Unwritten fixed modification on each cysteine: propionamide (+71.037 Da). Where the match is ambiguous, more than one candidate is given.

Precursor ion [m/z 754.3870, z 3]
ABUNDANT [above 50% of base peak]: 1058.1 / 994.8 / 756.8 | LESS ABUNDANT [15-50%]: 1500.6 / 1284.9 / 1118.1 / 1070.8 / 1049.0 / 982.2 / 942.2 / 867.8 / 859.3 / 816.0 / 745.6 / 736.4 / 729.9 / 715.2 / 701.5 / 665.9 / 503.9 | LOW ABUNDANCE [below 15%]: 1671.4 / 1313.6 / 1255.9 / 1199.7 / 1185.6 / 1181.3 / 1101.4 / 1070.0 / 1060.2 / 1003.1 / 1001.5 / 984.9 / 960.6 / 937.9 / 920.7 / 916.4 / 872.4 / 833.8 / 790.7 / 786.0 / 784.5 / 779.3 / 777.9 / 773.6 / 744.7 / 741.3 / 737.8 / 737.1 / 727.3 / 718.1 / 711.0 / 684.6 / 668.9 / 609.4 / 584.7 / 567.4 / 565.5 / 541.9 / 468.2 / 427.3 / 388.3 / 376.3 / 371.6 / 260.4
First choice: SGETEDVTIADLVVAMNAGQIK
Probability: 90%
Next best: none
PTMs: none; Error: +6.0 ppm; Cleavages seen: 11 of 21; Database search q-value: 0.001; Taxon: Eubacterium maltosivorans; Measured neutral mass: 2260.139 Da; Order not fixed by the main ion series: S1-E3, T4-E5, D6-V7, T8-A10, L12-V13, N17-Q20
Fragment assignments: 1058.1 b21²⁺; 994.8 y19²⁺; 665.9 b13²⁺; 715.2 b14²⁺; 1049.0 b21-H2O²⁺; 1500.6 b15; 503.9 b5; 1118.1 b11; 816.0 b16²⁺; 1001.5 b20²⁺; 1003.1 b10; 718.1 b7

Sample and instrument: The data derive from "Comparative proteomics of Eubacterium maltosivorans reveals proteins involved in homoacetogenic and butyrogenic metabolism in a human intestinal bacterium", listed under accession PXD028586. The sample is from Eubacterium maltosivorans. Experimental condition: material: cells; time: late exponential phase. Digestion: trypsin. Instrument = LTQ Orbitrap; fragmentation = CID. Fragment masses are of low resolution, good to about 0.5 m/z.